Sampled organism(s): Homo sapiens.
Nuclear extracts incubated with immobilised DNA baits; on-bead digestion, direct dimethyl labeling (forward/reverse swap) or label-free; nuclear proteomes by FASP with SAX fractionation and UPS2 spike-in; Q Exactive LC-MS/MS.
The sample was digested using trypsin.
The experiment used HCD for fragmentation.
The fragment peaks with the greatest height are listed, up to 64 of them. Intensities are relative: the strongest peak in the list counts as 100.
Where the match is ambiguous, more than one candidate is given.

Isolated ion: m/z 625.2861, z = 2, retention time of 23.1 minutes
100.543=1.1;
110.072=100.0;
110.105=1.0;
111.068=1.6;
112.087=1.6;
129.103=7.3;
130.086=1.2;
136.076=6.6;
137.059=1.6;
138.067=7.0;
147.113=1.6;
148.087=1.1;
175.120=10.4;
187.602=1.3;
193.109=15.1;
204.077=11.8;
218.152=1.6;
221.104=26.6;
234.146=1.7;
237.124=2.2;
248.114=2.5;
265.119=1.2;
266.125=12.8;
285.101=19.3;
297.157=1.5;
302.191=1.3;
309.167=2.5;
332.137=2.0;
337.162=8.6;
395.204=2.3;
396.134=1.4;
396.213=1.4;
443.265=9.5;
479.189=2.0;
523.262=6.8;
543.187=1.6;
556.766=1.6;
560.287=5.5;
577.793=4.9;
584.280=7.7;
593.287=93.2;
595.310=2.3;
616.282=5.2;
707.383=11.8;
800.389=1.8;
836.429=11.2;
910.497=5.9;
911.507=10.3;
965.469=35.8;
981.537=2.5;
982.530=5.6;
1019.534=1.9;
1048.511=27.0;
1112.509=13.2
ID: HM(+15.99)EELAQGYR
Certainty: 99%
Modifications: oxidation on M2
Formula: C52H80N16O18S
Precursor mass error: +1.5 ppm
Matched intensity: 71%
Protein match: DNA-directed RNA polymerase III subunit RPC2 (POLR3B, Q9NW08)
Position in protein: 610-619
Species: Homo sapiens
Ions assigned:
175.12: y1
395.20: y3
523.26: y4
707.38: y6
836.43: y7
965.47: y8
1112.51: y9
285.10: b2
543.19: b4
1048.51: y9-CH4SO
221.10: b2-CH4SO
396.13: b3-H2O
479.19: b4-CH4SO
593.29: prec-CH4SO++
616.28: prec-H2O++
110.07: imm(H)
112.09: imm(R-NH3)
136.08: imm(Y)
Further peaks fit a co-eluting peptide: GAHAPQELPQAK, 2+, precursor 623.83. Ions: y1 147.11, y2 218.15, b3 266.13, b4 337.16, y4 443.27, y8 910.50, y9 981.54